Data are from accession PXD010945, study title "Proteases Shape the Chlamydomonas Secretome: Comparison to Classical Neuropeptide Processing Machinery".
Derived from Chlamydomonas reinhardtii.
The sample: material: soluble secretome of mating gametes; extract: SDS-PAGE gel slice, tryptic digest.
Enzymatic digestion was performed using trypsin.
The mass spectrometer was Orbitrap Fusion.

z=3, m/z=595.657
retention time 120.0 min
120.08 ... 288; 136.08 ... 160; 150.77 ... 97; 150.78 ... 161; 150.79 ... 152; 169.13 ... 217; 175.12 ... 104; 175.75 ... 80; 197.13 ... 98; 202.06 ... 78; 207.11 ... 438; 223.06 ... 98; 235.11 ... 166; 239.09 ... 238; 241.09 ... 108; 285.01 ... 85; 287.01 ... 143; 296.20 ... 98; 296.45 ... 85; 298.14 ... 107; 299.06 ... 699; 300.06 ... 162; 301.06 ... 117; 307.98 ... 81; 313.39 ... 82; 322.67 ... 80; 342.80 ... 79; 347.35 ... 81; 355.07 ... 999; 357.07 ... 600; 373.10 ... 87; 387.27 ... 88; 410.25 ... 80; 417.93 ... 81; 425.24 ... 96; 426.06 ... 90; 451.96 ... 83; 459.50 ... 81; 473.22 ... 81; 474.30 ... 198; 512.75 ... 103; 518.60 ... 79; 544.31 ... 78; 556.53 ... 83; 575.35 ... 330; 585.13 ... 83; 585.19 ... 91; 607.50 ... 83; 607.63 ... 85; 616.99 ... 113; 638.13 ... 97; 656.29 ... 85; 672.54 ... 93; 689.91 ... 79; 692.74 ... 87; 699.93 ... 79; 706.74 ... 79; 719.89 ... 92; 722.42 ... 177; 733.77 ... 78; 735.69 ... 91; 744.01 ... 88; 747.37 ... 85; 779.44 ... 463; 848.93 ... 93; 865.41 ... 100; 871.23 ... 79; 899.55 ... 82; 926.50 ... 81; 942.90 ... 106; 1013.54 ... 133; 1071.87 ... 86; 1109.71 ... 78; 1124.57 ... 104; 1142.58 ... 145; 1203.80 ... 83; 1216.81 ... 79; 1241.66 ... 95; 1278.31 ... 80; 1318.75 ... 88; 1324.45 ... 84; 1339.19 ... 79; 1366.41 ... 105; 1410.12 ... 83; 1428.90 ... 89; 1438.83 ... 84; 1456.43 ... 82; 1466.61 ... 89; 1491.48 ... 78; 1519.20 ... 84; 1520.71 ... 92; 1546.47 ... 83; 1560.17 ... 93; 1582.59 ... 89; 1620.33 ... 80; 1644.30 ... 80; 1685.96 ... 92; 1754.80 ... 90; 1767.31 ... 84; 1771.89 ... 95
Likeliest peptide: AYLPVVESFGFTSVLR
Match confidence: 99%
Competing matches: none found
Modifications: none
Observed mass: 1783.949 Da
Stretches of unproven order: A1-Y2, L3-V5, V14-L15
Fragment annotation: 120.08 Imm-F | 136.08 Imm-Y | 175.12 y1 | 207.11 a2 | 235.11 b2 | 296.20 internal-PVV | 387.27 y3 | 425.24 internal-PVVE | 474.30 y4 | 544.31 b5 | 575.35 y5 | 722.42 y6 | 779.44 y7 | 926.50 y8 | 1013.54 y9 | 1124.57 y10-H2O | 1142.58 y10 | 1241.66 y11